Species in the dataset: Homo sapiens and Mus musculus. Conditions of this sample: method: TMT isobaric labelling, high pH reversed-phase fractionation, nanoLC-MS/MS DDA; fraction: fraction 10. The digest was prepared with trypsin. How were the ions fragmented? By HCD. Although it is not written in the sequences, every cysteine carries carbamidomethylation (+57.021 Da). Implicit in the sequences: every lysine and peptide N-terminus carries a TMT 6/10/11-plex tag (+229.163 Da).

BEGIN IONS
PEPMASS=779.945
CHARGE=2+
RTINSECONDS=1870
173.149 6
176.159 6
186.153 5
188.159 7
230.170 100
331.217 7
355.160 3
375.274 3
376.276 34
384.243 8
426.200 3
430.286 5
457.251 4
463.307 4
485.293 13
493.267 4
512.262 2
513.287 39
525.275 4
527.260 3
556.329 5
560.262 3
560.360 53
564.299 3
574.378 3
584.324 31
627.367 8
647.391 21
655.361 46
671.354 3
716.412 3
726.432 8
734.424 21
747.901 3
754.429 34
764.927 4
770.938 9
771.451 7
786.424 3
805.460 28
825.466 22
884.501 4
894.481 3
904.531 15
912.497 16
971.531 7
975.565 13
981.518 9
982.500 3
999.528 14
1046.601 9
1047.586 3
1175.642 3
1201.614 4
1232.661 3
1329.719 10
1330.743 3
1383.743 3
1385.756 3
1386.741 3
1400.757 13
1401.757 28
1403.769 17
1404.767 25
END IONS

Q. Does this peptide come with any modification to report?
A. No.

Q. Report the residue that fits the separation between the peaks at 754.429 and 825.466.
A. The peaks are 71.037 apart, matching alanine (A) with residue mass 71.037.

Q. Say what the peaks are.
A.
ion	m/z
tag ion	230.17
y1	376.28
b2	384.24
y2	463.31
a3	485.29
b3	513.29
a4	556.33
y3	560.36
b4	584.32
a5	627.37
y4	647.39
b5	655.36
y5-H2O	716.41
a6	726.43
y5	734.42
b6	754.43
parent-H2O++	770.94
y6	805.46
b7	825.47
a8	884.50
b8-H2O	894.48
y7	904.53
b8	912.50
a9	971.53
y8	975.57
b9-H2O	981.52
b9	999.53
y9	1046.60
y10	1175.64
y11	1232.66

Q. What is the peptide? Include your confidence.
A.
1. PGEAAVASSPSK [secure]

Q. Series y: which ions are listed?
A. y1, y2, y3, y4, y5, y6, y7, y8, y9, y10 and y11.

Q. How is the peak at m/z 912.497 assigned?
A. The peak at m/z 912.497 is b8: the first 8 residues (PGEAAVAS), charge 1+.

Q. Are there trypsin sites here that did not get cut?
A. It has none.

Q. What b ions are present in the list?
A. b2, b3, b4, b5, b6, b7, b8 and b9.